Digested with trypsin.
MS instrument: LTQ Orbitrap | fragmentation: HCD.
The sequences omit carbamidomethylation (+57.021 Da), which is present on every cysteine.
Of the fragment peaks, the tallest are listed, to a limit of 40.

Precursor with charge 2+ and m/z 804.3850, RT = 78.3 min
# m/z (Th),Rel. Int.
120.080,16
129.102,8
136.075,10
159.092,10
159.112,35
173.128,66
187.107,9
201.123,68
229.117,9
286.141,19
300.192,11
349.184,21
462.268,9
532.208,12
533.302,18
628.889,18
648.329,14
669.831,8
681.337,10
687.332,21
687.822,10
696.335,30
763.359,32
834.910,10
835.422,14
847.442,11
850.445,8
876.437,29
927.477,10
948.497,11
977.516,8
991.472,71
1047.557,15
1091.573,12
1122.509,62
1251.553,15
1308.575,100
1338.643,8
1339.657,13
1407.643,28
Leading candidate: SIVGEMDLDDALSSR
Estimated confidence: secure, 99%
Chemical formula: C65H110N18O27S | Theoretical neutral mass: 1606.7509 Da | Bonds covered: 11 of 14 | Order not shown by the fragments: S1-I2, S13-R15
Annotated peaks:
* 349.18 = y3
* 462.27 = y4
* 533.30 = y5
* 648.33 = y6
* 763.36 = y7
* 876.44 = y8
* 991.47 = y9
* 1122.51 = y10
* 1251.55 = y11
* 1308.58 = y12
* 1407.64 = y13
* 201.12 = b2
* 300.19 = b3
* 173.13 = a2
* 229.12 = int DL
* 286.14 = int VGE